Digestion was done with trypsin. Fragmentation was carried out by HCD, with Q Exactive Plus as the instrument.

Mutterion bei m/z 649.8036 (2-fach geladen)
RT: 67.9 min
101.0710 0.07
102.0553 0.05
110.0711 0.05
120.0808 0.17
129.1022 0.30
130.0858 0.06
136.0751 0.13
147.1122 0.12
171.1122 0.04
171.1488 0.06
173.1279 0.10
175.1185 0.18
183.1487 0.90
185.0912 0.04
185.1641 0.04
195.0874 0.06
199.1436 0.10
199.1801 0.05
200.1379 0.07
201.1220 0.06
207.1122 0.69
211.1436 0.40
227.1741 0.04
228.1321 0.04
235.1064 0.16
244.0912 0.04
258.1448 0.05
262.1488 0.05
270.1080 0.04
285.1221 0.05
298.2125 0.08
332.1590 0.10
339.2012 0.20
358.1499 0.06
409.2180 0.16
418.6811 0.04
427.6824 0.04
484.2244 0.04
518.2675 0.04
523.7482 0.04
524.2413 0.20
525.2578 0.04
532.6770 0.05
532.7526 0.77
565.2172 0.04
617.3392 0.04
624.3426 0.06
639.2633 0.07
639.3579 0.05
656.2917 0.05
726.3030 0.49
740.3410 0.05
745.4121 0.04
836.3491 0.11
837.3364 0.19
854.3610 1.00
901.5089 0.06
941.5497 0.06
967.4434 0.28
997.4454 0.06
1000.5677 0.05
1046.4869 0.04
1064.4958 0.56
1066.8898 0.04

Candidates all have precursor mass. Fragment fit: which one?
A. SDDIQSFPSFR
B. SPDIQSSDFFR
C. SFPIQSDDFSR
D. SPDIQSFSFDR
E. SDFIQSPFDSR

C (SFPIQSDDFSR). Matched b and y ions by option: 2 for A, 2 for B, 14 for C, 3 for D and 3 for E.

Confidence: 0.99
Peaks accounted for: y1 = 175.1185, y2 = 262.1488, y3 = 409.2180, y4 = 524.2413, y5 = 639.2633, y6 = 726.3030, y7 = 854.3610, y7²⁺ = 427.6824, y8 = 967.4434, y8²⁺ = 484.2244, y9 = 1064.4958, y9²⁺ = 532.7526, b2 = 235.1064, b3 = 332.1590, y7-H2O = 836.3491, y7-NH3 = 837.3364, y7-H2O²⁺ = 418.6811, y9-H2O = 1046.4869, y9-H2O²⁺ = 523.7482, a2 = 207.1122, internal PI-CO = 183.1487, internal PI = 211.1436, internal PIQ = 339.2012, immonium Q = 101.0710, immonium F = 120.0808